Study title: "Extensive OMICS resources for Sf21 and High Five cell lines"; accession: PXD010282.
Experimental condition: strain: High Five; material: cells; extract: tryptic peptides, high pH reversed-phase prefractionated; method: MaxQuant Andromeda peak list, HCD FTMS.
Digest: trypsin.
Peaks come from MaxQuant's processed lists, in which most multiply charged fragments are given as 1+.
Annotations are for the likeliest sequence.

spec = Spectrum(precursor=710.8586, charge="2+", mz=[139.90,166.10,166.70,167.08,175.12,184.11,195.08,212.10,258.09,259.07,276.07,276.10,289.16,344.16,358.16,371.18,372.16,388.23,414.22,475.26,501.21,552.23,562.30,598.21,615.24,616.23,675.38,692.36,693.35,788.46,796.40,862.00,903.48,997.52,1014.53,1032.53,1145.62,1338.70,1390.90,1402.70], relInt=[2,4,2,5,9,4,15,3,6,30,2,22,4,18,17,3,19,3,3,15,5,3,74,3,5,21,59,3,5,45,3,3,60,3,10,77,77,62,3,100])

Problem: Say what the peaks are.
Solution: 175.12: y1, 289.16: y2, 388.23: y3, 475.26: y4, 562.30: y5, 675.38: y6, 788.46: y7, 903.48: y8, 1032.53: y9, 1145.62: y10, 276.10: b2, 1014.53: y9-H2O, 212.10: b2-CH4SO, 258.09: b2-H2O, 259.07: b2-NH3, 371.18: b3-H2O, 372.16: b3-NH3, 501.21: b4-NH3, 615.24: b5-H2O, 616.23: b5-NH3, 358.16: int(IED)

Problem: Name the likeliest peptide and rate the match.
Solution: QM(+15.99)IEDLISSVNR (prob. 0.99)

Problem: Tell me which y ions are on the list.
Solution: y1, y2, y3, y4, y5, y6, y7, y8, y9 and y10.